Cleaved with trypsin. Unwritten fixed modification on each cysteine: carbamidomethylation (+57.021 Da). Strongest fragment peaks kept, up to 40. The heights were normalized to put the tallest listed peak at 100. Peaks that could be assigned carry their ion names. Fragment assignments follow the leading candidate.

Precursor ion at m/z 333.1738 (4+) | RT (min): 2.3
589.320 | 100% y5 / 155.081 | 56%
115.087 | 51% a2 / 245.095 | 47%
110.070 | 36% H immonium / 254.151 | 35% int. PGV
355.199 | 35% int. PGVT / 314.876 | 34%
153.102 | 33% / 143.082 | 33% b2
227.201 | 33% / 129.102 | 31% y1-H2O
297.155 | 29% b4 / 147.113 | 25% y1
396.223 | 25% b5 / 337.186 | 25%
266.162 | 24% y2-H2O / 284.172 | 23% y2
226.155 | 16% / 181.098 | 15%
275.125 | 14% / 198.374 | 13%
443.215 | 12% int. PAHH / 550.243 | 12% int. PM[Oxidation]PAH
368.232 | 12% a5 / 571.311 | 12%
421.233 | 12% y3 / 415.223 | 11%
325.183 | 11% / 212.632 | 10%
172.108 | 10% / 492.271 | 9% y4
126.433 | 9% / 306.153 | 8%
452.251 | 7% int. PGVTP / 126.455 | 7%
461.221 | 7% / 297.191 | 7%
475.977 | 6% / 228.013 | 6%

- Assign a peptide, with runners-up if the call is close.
  AAPGVTPM[Oxidation]PAHHK
Conf.: 95%
Other contenders: none

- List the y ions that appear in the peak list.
  y1, y2, y3, y4 and y5.